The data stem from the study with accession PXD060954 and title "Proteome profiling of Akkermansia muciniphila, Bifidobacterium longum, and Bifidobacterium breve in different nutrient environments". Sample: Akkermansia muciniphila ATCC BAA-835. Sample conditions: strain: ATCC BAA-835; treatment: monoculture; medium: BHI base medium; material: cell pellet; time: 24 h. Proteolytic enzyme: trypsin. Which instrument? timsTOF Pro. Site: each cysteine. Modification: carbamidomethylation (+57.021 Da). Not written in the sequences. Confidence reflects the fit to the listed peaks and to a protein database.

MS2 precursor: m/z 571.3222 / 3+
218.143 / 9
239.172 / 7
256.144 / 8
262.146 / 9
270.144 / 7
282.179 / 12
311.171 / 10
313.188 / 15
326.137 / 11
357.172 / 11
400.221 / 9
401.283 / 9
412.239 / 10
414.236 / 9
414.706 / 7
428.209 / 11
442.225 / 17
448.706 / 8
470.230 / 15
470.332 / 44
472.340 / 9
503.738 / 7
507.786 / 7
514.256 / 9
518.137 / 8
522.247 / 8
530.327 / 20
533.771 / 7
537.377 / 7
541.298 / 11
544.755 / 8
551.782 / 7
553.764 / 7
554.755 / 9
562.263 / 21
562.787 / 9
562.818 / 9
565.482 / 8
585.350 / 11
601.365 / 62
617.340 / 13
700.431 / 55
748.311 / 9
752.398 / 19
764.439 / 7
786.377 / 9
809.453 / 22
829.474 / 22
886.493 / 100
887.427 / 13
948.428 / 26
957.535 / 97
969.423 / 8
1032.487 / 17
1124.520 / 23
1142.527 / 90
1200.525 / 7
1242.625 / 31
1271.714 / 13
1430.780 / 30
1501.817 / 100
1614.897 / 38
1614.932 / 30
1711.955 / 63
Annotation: 282.179 b3, 470.332 y4, 1242.625 b12, 1430.780 y13, 1501.817 y14, 1614.897 y15, 1711.955 precursor
Possible sequences:
* PLASAGRPVFMDPLIK (confidence 35%)
* other (confidence 65%)
Precursor neutral mass: 1710.945 Da